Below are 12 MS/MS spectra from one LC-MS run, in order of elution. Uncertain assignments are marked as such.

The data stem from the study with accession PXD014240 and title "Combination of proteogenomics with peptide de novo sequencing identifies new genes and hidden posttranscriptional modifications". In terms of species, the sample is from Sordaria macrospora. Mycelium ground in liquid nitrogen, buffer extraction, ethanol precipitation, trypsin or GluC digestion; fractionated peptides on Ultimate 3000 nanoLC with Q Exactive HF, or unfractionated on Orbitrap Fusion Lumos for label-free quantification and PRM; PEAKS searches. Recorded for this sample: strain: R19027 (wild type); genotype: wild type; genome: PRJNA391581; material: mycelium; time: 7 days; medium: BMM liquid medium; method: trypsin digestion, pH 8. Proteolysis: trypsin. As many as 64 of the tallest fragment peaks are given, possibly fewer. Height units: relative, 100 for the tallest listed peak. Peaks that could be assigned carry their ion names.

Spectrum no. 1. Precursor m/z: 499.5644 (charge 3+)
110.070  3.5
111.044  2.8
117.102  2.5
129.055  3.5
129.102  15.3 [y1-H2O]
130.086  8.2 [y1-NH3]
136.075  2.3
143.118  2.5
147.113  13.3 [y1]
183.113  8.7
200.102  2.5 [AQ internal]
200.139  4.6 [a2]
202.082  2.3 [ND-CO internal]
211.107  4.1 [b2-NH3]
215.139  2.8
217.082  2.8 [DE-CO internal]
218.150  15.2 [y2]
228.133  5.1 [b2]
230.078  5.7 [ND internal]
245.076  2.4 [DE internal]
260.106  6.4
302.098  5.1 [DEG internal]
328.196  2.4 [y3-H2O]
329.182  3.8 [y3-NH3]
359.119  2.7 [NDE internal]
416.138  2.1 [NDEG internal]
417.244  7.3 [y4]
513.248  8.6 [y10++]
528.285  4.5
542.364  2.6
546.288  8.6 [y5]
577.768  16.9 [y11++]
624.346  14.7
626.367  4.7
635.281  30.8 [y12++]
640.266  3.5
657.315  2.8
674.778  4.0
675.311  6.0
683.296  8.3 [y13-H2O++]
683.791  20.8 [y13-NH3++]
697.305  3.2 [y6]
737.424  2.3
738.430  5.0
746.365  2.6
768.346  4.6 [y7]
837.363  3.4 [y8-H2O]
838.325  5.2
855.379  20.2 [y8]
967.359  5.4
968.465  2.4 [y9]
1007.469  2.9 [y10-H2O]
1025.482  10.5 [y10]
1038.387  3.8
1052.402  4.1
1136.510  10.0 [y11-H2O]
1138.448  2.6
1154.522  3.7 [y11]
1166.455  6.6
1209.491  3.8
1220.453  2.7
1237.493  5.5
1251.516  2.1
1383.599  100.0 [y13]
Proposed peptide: INDEGLSAEEAQAK plus a sodium ion in place of a proton (+21.982 Da), site not determined (0.90)
Taxon: Sordaria macrospora

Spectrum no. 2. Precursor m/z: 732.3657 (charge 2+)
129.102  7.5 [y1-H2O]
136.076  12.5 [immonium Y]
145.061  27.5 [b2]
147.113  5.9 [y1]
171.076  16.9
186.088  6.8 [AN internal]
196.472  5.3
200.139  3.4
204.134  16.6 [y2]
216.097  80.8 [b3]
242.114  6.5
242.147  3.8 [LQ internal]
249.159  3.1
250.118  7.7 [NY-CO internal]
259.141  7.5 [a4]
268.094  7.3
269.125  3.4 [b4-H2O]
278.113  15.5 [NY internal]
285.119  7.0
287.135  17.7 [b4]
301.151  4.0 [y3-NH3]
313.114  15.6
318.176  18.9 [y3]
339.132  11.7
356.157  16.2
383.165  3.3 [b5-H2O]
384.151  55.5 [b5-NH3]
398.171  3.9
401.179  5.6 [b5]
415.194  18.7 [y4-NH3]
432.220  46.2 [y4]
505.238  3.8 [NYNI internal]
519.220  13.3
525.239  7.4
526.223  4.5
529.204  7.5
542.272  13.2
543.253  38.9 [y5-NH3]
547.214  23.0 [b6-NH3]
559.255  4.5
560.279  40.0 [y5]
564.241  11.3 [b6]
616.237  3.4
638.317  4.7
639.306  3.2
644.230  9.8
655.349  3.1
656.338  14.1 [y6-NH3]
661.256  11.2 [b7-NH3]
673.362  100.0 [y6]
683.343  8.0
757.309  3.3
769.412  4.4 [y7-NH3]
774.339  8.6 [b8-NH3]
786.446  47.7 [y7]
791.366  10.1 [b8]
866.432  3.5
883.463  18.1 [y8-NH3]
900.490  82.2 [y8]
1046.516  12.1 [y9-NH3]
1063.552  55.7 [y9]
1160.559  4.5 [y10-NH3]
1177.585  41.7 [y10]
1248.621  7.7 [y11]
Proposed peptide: SGAANYNILQNNGK (0.99)
Mods: none | Molecular formula: C61H98N20O22 | Taxon: Sordaria macrospora | Residues the ladder does not order: S1-G2

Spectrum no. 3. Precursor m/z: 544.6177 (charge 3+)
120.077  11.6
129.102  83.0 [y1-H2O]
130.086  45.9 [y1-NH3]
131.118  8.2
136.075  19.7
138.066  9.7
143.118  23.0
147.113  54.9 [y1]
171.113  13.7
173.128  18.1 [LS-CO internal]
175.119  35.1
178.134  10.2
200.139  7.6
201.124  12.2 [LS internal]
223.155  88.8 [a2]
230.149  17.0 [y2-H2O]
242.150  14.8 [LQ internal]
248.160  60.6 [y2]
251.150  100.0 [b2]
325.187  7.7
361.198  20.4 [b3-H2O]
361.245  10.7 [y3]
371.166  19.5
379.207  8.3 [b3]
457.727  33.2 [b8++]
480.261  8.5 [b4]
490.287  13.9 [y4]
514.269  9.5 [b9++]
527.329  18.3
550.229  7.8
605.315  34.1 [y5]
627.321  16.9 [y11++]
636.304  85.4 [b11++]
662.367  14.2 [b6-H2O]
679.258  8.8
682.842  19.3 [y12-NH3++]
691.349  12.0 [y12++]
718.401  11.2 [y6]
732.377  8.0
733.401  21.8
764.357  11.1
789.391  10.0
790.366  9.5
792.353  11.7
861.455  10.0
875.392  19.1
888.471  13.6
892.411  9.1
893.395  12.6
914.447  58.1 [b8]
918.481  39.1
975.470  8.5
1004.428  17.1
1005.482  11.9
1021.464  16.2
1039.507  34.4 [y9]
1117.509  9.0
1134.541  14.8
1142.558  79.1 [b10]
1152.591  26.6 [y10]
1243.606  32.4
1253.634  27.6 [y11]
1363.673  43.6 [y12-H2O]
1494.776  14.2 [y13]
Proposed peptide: HLQTLSD(-18.01)HIDEITK (0.70) or HLQTLS(-18.01)DHIDEITK (0.15)
Same sequence; the site is what is uncertain.
Taxon: Sordaria macrospora

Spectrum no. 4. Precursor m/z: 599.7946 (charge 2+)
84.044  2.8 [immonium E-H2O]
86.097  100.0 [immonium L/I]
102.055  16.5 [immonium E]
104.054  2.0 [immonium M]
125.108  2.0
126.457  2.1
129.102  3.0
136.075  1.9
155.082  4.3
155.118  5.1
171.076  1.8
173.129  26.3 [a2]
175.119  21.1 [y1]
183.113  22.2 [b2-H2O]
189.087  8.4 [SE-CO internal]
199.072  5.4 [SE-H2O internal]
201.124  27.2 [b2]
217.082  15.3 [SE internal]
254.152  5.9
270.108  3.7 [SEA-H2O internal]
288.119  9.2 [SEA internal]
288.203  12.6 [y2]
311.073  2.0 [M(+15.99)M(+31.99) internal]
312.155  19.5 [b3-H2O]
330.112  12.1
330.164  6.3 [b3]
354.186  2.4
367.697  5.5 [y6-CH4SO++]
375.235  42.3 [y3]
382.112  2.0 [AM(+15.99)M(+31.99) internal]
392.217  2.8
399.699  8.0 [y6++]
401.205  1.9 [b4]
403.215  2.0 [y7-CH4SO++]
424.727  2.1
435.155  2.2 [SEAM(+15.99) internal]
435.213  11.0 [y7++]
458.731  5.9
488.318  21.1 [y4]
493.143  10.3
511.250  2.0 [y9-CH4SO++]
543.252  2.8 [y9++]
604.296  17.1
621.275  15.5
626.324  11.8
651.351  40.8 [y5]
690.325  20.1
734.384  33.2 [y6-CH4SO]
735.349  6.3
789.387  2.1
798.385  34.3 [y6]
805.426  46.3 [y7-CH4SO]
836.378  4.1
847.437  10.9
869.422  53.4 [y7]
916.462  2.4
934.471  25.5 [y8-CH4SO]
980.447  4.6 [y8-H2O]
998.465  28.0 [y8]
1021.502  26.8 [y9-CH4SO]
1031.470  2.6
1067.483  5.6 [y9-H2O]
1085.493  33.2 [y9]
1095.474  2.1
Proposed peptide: LSEAM(+15.99)M(+31.99)LSLR (0.90)
Mods: oxidation on M5 and dioxidation on M6 | Molecular formula: C48H87N13O18S2 | Taxon: Sordaria macrospora | Residues the ladder does not order: none

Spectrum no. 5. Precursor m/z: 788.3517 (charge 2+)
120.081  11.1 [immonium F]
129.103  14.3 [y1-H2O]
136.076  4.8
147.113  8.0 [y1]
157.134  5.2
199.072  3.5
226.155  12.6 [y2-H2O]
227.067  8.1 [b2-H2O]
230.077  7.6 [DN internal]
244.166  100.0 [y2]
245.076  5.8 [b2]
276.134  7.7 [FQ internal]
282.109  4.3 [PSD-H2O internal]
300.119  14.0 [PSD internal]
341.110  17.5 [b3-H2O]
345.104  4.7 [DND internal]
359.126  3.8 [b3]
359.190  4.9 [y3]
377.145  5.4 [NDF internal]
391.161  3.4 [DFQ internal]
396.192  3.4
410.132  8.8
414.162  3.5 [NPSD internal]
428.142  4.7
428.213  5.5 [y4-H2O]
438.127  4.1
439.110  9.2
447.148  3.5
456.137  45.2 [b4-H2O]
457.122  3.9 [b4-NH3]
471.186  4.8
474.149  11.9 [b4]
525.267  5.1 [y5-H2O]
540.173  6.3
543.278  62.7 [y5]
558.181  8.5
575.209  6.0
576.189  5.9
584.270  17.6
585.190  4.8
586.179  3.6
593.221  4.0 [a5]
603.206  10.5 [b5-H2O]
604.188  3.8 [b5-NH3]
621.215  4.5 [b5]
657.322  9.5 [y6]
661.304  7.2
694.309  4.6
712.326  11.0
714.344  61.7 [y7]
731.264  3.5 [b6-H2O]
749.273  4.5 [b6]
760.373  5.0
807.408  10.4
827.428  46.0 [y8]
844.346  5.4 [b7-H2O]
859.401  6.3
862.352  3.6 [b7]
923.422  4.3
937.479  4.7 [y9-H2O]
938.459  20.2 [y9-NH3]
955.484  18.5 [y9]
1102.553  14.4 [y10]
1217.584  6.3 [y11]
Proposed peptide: EDNDFQLGNPSDPK (0.99)
Mods: none | Molecular formula: C66H98N18O27 | Taxon: Sordaria macrospora | Residues the ladder does not order: E1-D2, P10-S11

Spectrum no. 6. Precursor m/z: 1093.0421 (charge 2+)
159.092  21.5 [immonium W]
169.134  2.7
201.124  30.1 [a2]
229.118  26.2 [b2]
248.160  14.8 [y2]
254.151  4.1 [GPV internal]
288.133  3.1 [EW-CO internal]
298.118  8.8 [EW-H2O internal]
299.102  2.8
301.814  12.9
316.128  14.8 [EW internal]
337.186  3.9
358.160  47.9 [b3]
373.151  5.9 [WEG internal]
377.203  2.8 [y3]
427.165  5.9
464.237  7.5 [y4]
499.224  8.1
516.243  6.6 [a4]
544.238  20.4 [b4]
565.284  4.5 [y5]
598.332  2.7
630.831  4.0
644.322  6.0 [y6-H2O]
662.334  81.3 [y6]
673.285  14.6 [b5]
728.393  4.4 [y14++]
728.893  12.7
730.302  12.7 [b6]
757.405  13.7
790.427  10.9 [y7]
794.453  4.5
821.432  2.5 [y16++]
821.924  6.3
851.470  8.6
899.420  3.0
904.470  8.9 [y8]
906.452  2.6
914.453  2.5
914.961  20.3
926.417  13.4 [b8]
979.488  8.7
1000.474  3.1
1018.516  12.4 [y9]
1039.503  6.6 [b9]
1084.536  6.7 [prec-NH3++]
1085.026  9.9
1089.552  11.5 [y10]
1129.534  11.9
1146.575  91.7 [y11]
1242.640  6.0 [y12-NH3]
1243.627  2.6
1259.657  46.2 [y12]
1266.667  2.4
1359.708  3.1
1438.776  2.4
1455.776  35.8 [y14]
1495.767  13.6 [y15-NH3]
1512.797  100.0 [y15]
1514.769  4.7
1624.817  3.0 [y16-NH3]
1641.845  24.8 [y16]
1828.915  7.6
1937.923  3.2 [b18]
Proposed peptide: DIEWEGPVLGANNKPTSETK (0.99)
Mods: none | Molecular formula: C95H149N25O34 | Taxon: Sordaria macrospora | Residues the ladder does not order: D1-I2, P7-V8, T19-K20

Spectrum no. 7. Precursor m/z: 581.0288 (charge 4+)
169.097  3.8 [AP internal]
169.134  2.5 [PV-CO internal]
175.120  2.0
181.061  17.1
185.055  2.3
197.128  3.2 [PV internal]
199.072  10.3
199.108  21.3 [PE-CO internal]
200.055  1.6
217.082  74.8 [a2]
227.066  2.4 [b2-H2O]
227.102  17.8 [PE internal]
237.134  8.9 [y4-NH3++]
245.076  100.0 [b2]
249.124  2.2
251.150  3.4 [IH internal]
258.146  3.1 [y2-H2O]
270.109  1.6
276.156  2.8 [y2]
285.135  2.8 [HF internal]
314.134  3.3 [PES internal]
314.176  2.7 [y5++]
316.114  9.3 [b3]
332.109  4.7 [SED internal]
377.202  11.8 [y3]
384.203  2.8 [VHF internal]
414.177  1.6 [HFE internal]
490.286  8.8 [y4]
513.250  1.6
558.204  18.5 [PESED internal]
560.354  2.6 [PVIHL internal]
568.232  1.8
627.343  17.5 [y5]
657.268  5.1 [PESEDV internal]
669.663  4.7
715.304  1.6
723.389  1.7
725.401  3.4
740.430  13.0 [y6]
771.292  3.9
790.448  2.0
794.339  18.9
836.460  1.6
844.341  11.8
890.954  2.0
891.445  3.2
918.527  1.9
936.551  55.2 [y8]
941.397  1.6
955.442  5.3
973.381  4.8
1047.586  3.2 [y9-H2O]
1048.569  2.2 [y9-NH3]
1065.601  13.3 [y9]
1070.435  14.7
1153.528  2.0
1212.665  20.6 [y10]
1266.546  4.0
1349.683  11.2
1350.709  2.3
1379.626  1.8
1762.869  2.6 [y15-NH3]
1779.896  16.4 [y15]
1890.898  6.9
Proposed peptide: DEAPESEDVHFEPVIHLTEK (0.99)
Mods: none | Molecular formula: C102H153N25O37 | Taxon: Sordaria macrospora | Residues the ladder does not order: D1-E2, P4-E5, S6-H10, P13-V14, E19-K20

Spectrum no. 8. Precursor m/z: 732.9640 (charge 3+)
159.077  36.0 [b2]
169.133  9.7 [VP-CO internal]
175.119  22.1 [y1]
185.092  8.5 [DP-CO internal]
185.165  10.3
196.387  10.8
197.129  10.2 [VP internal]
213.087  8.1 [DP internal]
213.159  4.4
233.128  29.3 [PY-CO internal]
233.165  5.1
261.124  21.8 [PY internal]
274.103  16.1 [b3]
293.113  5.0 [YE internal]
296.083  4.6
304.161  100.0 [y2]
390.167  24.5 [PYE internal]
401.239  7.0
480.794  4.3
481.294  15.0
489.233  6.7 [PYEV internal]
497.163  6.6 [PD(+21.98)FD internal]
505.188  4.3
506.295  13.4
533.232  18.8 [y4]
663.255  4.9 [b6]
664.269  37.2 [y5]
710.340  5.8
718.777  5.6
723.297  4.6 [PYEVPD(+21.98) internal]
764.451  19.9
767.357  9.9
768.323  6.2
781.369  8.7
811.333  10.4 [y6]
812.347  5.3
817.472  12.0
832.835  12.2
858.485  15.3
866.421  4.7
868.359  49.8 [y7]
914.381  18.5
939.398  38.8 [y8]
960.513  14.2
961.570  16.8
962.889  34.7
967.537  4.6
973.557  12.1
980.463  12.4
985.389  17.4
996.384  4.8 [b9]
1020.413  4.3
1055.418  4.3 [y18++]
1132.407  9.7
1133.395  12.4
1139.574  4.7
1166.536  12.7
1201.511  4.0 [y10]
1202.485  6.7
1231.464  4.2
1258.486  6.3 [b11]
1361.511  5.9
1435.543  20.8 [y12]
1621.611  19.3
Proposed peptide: SADPYEVPDFDAGFMNDER + a sodium ion in place of a proton (+21.982 Da) (site open) (0.90)
Taxon: Sordaria macrospora

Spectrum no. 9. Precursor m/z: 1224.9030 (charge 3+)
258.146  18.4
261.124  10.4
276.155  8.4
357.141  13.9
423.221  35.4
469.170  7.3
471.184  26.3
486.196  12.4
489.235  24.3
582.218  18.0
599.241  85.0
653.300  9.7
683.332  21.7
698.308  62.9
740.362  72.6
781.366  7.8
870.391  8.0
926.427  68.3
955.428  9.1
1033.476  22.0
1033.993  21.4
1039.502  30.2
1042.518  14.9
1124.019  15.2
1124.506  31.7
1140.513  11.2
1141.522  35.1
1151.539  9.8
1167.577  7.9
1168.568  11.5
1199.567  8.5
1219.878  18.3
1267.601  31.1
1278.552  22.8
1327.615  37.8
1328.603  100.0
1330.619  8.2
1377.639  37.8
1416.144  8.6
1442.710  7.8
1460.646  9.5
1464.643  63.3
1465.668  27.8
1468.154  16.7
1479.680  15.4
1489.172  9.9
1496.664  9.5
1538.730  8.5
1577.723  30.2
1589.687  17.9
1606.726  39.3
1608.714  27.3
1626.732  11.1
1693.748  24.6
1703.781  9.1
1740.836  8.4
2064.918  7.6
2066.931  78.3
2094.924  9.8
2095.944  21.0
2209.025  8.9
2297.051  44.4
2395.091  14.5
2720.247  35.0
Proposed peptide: not identified

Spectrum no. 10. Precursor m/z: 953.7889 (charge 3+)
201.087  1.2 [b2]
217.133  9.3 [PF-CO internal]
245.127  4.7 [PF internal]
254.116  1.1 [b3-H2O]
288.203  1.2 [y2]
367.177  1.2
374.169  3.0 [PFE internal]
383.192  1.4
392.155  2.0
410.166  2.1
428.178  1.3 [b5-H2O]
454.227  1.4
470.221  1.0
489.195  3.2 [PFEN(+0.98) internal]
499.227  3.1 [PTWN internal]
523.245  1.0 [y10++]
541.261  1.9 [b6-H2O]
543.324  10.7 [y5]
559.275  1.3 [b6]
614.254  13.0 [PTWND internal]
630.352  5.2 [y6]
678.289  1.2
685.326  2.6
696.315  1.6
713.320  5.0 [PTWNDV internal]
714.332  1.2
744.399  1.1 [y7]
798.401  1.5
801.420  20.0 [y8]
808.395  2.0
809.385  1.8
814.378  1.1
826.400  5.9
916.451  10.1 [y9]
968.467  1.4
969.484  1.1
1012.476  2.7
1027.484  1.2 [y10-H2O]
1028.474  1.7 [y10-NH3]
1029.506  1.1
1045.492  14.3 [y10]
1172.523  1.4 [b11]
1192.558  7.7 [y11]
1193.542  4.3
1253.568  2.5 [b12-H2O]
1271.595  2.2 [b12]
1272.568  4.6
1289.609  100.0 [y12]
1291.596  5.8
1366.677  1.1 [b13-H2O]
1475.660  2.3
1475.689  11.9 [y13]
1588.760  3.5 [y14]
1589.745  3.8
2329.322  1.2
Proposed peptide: EAASSLPTWNDVLWPFEN(+0.98)GNSPASLR (0.99)
Mods: deamidation on N18 | Molecular formula: C128H187N33O42 | Taxon: Sordaria macrospora | Residues the ladder does not order: E1-A2, A3-L6, P7-D11, P22-S24, L25-R26

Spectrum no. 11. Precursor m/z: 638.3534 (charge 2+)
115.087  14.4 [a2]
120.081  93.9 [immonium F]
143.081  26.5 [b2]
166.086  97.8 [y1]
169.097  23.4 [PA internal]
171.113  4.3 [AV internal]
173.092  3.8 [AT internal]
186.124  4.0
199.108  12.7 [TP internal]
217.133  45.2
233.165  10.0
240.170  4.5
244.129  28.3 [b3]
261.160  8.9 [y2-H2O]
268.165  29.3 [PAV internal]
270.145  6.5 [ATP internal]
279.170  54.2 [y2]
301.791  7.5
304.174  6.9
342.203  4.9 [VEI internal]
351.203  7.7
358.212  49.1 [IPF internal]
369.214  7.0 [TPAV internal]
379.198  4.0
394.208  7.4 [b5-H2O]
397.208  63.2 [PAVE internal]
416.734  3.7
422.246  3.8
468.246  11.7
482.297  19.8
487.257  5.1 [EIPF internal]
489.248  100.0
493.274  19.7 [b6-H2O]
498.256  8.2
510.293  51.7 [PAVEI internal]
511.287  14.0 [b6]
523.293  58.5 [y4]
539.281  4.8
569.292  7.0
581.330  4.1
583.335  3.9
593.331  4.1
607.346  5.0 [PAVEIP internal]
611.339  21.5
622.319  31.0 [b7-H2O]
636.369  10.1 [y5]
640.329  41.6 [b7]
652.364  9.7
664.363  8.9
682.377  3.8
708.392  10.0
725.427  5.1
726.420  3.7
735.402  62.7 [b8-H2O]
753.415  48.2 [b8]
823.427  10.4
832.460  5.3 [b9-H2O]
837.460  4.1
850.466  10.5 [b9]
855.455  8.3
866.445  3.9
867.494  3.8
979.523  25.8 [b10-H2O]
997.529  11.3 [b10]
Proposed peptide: AATPAVEIPFLF (0.99)
Mods: none | Molecular formula: C63H94N12O16 | Taxon: Sordaria macrospora | Residues the ladder does not order: P4-V6

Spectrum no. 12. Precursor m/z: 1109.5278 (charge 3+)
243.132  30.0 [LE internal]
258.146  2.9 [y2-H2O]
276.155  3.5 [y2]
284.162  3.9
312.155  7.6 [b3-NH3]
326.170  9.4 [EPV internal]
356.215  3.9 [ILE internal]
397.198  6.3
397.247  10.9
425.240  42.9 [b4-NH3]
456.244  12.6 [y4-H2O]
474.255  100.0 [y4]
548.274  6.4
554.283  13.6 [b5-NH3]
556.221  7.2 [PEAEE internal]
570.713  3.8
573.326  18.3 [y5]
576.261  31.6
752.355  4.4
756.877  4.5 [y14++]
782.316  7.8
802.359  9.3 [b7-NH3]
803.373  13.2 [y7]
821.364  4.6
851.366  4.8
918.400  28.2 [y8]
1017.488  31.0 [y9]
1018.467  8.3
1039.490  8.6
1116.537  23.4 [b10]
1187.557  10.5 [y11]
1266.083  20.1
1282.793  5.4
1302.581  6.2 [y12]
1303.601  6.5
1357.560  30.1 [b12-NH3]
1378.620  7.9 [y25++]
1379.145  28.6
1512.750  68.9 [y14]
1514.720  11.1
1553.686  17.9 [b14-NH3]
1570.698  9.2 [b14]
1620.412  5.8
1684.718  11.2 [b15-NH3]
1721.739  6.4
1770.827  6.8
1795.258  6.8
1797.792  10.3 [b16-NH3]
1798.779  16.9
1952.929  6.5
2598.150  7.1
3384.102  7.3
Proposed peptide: QSILEPEPEAEEPVMLPLDAVVDDDVPTEK plus a sodium ion in place of a proton (+21.982 Da), site not determined (0.40)